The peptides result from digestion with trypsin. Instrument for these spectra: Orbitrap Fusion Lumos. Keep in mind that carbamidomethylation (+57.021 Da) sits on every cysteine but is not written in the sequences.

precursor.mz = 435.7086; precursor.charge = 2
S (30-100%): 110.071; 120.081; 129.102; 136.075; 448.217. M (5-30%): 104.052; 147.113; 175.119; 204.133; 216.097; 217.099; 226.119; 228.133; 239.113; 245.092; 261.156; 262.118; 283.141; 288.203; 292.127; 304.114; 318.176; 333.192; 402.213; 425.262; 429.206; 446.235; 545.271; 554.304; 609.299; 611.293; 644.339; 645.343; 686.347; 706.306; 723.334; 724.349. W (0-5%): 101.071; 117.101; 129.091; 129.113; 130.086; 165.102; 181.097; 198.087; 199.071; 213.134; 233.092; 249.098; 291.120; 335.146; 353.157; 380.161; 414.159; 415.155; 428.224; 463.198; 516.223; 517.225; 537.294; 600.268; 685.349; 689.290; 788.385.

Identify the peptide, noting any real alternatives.
FNYQGNK
Chance of being right: 99%
Not ruled out: nothing close

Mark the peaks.
147.113 y1; 261.156 y2; 318.176 y3; 446.235 y4; 609.299 y5; 723.334 y6; 262.118 b2; 129.102 y1-H2O; 130.086 y1-NH3; 428.224 y4-H2O; 429.206 y4-NH3; 245.092 b2-NH3; 101.071 imm. Q; 120.081 imm. F; 136.075 imm. Y

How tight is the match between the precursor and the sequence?
Theoretical m/z 435.7089; mass error -0.6 ppm.

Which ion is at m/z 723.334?
The peak at m/z 723.334 belongs to y6, i.e. the last 6 residues (NYQGNK), charge 1+.

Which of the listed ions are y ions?
y1, y2, y3, y4, y5 and y6.